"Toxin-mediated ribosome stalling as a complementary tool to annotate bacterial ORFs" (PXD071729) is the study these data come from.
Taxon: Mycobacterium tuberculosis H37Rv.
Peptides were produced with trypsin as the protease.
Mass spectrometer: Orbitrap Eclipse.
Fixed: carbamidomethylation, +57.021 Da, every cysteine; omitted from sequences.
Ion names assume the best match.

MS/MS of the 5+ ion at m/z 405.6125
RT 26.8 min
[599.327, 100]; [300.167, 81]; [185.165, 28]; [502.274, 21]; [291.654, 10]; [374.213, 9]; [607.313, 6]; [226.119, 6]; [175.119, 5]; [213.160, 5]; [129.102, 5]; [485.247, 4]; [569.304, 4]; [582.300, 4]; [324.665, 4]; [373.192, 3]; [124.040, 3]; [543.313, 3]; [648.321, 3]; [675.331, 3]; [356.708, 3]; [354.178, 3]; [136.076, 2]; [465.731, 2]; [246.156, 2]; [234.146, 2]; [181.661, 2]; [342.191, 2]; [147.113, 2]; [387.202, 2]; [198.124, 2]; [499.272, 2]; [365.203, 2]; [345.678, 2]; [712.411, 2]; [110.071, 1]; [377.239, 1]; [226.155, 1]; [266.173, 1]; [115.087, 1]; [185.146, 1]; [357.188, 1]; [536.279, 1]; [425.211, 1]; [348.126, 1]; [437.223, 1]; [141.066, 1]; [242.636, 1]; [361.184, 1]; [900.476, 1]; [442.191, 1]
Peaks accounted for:
| m/z | ion |
|---|---|
| 147.113 | y1 |
| 234.146 | y2 |
| 675.331 | y7 |
| 900.476 | y9 |
| 499.272 | y10(2+) |
| 365.203 | b3 |
| 648.321 | b6 |
| 324.665 | b6(2+) |
| 373.192 | b7(2+) |
| 437.223 | b9(2+) |
| 465.731 | b10(2+) |
| 129.102 | y1-H2O |
| 110.071 | H immonium |
Hits:
1) ARHPGEPAGGPPPKPTAGDSK	strong
Molecular formula: C87H138N28O28
Theoretical neutral mass: 2023.0235 Da
Mass error: +1.3 ppm
Matched intensity: 8%
Bonds covered: 10 of 20
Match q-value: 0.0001
Protein: Translation initiation factor IF-3 (infC, P9WKJ9)
Species: Mycobacterium tuberculosis
Neutral mass: 2023.026 Da
Stretches of unproven order: A1-H3, P4-E6, A8-G9, P13-K14, P15-D19
Further peaks fit a co-eluting peptide: VLPQQAR/2 at m/z 406.24, with y1 175.119, b2 213.160, y2 246.156, y3 374.213, y4 502.274, y5 599.327, y6 712.411